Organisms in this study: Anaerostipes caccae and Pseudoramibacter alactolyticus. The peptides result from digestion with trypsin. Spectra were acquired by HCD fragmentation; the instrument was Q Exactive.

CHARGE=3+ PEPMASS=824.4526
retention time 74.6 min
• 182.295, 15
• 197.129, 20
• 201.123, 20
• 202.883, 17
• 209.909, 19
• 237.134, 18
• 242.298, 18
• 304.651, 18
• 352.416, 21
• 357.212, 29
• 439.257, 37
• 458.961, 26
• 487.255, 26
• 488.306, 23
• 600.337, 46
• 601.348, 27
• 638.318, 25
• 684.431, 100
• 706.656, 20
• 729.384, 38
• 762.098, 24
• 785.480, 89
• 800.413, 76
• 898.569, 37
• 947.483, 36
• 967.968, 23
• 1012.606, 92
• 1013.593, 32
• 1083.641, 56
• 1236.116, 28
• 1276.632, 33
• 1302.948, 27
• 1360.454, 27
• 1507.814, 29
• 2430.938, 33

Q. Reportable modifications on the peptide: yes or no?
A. No, nothing to report.

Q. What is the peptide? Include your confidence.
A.
- TGKEALEAFQEALANITPVLEVK [near certain]

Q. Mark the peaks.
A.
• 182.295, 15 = ?
• 197.129, 20 = internal PV
• 201.123, 20 = ?
• 202.883, 17 = ?
• 209.909, 19 = ?
• 237.134, 18 = ?
• 242.298, 18 = ?
• 304.651, 18 = ?
• 352.416, 21 = ?
• 357.212, 29 = y3-H2O
• 439.257, 37 = internal PVLE
• 458.961, 26 = ?
• 487.255, 26 = b5
• 488.306, 23 = y4
• 600.337, 46 = b6
• 601.348, 27 = ?
• 638.318, 25 = b12 2+
• 684.431, 100 = y6
• 706.656, 20 = ?
• 729.384, 38 = b7
• 762.098, 24 = ?
• 785.480, 89 = y7
• 800.413, 76 = b8
• 898.569, 37 = y8
• 947.483, 36 = b9
• 967.968, 23 = ?
• 1012.606, 92 = y9
• 1013.593, 32 = ?
• 1083.641, 56 = y10
• 1236.116, 28 = ?
• 1276.632, 33 = ?
• 1302.948, 27 = ?
• 1360.454, 27 = ?
• 1507.814, 29 = ?
• 2430.938, 33 = ?

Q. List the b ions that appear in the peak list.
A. b5, b6, b7, b8, b9 and b12.

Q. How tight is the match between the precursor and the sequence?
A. The error is +1.6 ppm, given a calculated m/z of 824.4512.